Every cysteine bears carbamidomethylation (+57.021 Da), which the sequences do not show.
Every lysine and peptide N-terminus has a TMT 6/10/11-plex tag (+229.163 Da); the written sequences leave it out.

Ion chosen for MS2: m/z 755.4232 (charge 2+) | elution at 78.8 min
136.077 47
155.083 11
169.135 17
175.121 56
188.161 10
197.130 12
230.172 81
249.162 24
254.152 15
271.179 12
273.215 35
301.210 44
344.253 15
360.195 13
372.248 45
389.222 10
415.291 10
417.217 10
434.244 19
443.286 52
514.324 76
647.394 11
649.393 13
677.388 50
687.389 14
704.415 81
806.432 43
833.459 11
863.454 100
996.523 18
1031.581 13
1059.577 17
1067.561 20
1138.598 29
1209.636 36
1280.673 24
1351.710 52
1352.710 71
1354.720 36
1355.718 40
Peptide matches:
1. AAAAYEGPVYIR [0.99]
Modifications: only the fixed ones
Chemical formula: C67[13C]4H109N16[15N]O19
Cleavages seen: 9 of 11
Protein's organism: Desulfitobacterium hafniense
Neutral mass: 1508.832 Da
Annotation: 136.08 is imm(Y); 155.08 is internal GP; 169.14 is internal PV-CO; 175.12 is y1; 197.13 is internal PV; 230.17 is tag ion; 254.15 is internal GPV; 271.18 is y2-NH3; 273.22 is a1; 301.21 is b1; 344.25 is a2; 360.20 is internal PVY; 372.25 is b2; 415.29 is a3; 417.22 is internal GPVY; 434.24 is y3-NH3; 443.29 is b3; 514.32 is b4; 647.39 is y5; 649.39 is a5; 677.39 is b5; 687.39 is y6-NH3; 704.42 is y6; 806.43 is b6; 833.46 is y7; 863.45 is b7; 996.52 is y8; 1031.58 is a9; 1059.58 is b9; 1067.56 is y9; 1138.60 is y10; 1209.64 is y11

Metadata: The analysed material came from Desulfitobacterium hafniense DCB-2. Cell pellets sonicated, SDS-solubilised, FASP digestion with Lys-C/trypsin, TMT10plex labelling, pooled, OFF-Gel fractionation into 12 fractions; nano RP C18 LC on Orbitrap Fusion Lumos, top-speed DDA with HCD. The sample: strain: DCB-2; material: cells; extract: OFF-Gel peptide fraction; fraction: 06. Protease for the digest: trypsin. Instrument: Orbitrap Fusion Lumos (fragmentation by HCD).